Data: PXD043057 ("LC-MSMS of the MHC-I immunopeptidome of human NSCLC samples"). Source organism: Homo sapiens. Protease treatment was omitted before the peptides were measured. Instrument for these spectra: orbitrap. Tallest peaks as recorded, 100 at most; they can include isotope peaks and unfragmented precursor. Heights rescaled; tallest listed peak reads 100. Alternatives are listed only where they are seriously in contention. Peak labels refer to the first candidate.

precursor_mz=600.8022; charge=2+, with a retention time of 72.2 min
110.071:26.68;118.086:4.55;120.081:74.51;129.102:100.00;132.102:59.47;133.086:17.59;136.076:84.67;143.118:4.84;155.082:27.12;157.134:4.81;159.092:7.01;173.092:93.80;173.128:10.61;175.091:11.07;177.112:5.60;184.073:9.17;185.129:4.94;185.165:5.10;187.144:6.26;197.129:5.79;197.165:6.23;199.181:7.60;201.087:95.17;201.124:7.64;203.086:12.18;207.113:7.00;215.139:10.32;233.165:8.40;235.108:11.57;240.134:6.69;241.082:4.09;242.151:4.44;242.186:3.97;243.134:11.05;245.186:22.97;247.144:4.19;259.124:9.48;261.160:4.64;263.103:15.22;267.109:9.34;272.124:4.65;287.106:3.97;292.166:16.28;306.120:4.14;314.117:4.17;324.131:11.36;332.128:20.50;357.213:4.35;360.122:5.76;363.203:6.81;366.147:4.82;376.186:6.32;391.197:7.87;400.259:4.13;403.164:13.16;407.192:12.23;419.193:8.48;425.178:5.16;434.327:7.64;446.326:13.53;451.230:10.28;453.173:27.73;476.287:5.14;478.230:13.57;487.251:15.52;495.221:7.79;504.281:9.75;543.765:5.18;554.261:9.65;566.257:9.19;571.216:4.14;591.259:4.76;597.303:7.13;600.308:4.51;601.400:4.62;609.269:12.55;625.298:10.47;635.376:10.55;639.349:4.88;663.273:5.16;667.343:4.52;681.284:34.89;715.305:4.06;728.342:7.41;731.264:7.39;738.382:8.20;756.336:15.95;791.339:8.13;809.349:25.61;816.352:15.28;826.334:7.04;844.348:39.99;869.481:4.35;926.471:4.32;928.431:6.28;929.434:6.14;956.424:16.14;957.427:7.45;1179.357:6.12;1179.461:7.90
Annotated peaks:
ion	m/z
y1 +L	132.102
y2 +L	245.186
y5 +KDF	635.376
y7 +AY	869.481
b2 +AE	201.087
b3 +M	332.128
b4 +A	403.164
b7 +YKD	809.349
b8 +F	956.424
b3-H2O	314.117
b7-H2O	791.339
a2	173.092
int. AYK	363.203
int. MAY	366.147
int. DFL	376.186
int. KDF	391.197
int. YKD	407.192
int. AYKD	478.230
int. KDFL	504.281
int. YKDF	554.261
Imm-F	120.081
Imm-Y	136.076
b8 iso1	957.427
Best match: AEMAYKDFLL - 0.99
Monoisotopic mass: 1199.5896 Da
Precursor mass error: +0.2 ppm
Cleavages seen: 7 of 9
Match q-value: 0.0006
Protein: Polymeric immunoglobulin receptor (PIGR, P01833)
Measured neutral mass: 1199.590 Da